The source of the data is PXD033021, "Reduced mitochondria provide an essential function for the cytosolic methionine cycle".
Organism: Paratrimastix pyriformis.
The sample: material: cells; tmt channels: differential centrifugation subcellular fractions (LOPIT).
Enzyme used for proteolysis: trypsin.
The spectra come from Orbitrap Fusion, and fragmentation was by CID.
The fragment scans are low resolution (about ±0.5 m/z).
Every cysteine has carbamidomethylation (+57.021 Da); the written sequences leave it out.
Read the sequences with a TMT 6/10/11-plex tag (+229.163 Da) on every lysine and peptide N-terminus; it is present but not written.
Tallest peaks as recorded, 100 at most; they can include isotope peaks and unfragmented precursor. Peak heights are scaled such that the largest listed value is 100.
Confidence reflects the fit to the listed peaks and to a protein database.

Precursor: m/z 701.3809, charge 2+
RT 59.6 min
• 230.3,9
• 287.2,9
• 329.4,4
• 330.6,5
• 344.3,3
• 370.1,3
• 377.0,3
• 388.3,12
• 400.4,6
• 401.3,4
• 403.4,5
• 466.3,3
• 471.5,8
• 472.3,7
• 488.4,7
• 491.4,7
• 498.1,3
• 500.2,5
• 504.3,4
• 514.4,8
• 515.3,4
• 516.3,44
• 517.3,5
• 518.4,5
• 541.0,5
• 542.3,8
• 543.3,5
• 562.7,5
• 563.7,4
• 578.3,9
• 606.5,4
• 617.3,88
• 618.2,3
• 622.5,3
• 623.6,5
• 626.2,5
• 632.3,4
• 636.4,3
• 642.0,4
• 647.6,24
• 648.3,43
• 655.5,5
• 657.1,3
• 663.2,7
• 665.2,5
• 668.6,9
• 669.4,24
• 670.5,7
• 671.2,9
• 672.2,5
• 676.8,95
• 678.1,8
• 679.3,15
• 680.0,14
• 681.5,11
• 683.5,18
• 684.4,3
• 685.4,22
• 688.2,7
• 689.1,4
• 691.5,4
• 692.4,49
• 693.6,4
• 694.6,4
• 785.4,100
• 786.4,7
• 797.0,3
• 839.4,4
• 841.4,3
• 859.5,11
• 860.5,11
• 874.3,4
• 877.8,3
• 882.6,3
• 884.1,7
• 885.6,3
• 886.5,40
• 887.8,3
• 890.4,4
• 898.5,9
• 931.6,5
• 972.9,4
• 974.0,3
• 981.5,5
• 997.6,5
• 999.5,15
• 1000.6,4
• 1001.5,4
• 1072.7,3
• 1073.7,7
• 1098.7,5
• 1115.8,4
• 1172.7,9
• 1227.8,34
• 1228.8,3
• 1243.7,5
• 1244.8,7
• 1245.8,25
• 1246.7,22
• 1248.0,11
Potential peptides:
  GTQPGDITVER (confidence 99%)
PTMs: only the fixed ones | Formula: C56[13C]4H101N16[15N]O21 | Error: +0.7 ppm | Share of listed intensity explained: 39% | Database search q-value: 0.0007 | Observed mass: 1400.747 Da | Order not shown by the fragments: P4-D6
Labelled peaks: 504.3: y4; 617.3: y5 +I; 886.5: y8 +PGD; 287.2: b1 +G; 388.3: b2 +T; 516.3: b3 +Q; 785.4: b6 +PGD; 898.5: b7 +I; 999.5: b8 +T; 1098.7: b9 +V; 1227.8: b10 +E; 997.6: y9-NH3; 981.5: b8-H2O; 692.4: p-H2O(2+); 517.3: b3 iso1; 618.2: y5 iso1; 786.4: b6 iso1; 1000.6: b8 iso1; 1228.8: b10 iso1